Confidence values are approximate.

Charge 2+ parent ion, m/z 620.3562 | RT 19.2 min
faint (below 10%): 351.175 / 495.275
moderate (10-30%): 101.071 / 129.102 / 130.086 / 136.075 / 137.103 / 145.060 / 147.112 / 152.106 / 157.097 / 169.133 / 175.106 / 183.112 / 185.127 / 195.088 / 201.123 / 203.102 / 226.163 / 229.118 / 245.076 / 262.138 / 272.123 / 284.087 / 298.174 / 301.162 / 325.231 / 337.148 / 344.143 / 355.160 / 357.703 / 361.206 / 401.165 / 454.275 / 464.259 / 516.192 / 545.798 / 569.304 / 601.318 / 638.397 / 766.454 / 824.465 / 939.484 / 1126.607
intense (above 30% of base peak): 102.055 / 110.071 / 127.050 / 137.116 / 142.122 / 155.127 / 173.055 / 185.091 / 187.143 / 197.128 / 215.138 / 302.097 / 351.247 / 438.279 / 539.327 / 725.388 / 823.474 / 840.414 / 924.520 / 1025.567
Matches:
  LTTTGQVTSPVK[Label:13C(6)15N(2)] (0.99)
Elemental formula: C47[13C]6H94N12[15N]2O19
Precursor mass error: +1.4 ppm
Matched intensity: 35%
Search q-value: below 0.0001
Protein: DNA ligase 3 (LIG3, P49916)
Organism: Homo sapiens
Precursor neutral mass: 1238.698 Da
Interpreted peaks: 101.071 -> imm. Q; 137.116 -> y1-H2O; 155.127 -> y1; 187.143 -> a2; 197.128 -> b2-H2O; 215.138 -> b2; 298.174 -> b3-H2O; 351.247 -> y3; 438.279 -> y4; 539.327 -> y5; 638.397 -> y6; 766.454 -> y7; 823.474 -> y8; 924.520 -> y9; 1025.567 -> y10; 1126.607 -> y11

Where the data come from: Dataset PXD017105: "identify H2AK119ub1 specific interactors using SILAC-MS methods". Origin (species): Homo sapiens. Recorded for this sample: strain: HEK293T; material: nuclear extract pull-down; extract: mononucleosome pull-down, in-gel digest; bait: H2AK119ub1 mononucleosome and unmodified H2A mononucleosome mixed. Digestion was done with trypsin. Run on Q Exactive, fragmented with HCD.